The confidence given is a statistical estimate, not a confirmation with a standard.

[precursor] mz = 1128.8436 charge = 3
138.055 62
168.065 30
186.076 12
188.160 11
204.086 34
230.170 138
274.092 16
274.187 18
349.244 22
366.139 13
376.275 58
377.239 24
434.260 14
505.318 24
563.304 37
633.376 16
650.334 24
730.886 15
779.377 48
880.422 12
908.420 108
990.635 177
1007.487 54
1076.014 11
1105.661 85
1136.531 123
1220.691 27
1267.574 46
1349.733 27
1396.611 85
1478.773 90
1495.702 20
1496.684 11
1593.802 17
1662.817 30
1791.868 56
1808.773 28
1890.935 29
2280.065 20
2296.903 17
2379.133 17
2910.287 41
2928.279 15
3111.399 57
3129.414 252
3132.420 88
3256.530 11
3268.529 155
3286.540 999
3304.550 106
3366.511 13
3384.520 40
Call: (tmt)-FGESEEVEMEVES(ph)DEEDDK(tmt)QEK(tmt) [0.99]
Monoisotopic mass: 3383.5096 Da
Backbone bonds with an ion: 19 of 21
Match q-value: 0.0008
From protein: Splicing factor 3A subunit 1 (SF3A1, Q15459)
Location: 317-338
Organism: Homo sapiens
Assigned peaks: 376.28 (y1+ +K(tmt)); 505.32 (y2+ +E); 633.38 (y3+ +Q); 990.64 (y4+ +K(tmt)); 1105.66 (y5+ +D); 1220.69 (y6+ +D); 1349.73 (y7+ +E); 1478.77 (y8+ +E); 1593.80 (y9+ +D); 377.24 (b1+ +(tmt)-F); 434.26 (b2+ +G); 563.30 (b3+ +E); 650.33 (b4+ +S); 779.38 (b5+ +E); 908.42 (b6+ +E); 1007.49 (b7+ +V); 1136.53 (b8+ +E); 1267.57 (b9+ +M); 1396.61 (b10+ +E); 730.89 (y8-H2O++); 1662.82 (y10-H3PO4+); 1791.87 (y11-H3PO4+); 1890.94 (y12-H3PO4+); 1076.01 (y14-H3PO4++); 2280.07 (y15-H3PO4+); 2379.13 (y16-H3PO4+); 2910.29 (y21-H3PO4+); 1808.77 (b14-H3PO4+); 2296.90 (b18-H3PO4+); 349.24 (a1+); 880.42 (a6+); 3384.52 (p+); 230.17 (whole tag)

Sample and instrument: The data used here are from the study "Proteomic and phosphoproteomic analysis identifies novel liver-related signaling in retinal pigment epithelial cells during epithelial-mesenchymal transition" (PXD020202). Sample source (organism): Homo sapiens. The study examines early signaling and protein abundance changes during epithelial-mesenchymal transition of human induced pluripotent stem cell-derived retinal pigment epithelium monolayers. EMT was induced by enzymatic dissociation or by co-treatment with TGF-beta and TNF-alpha, and the proteome and phosphoproteome were measured at 1 hour and 12 hours. Ten samples were multiplexed with TMT 10-plex. Sample details: strain: hiPSC-derived retinal pigment epithelium (from IMR-90 fibroblast iPSCs); material: cells. The sample was digested using trypsin. Note that the instrument was Q Exactive. Note that fragments of known charge are reported as if singly charged.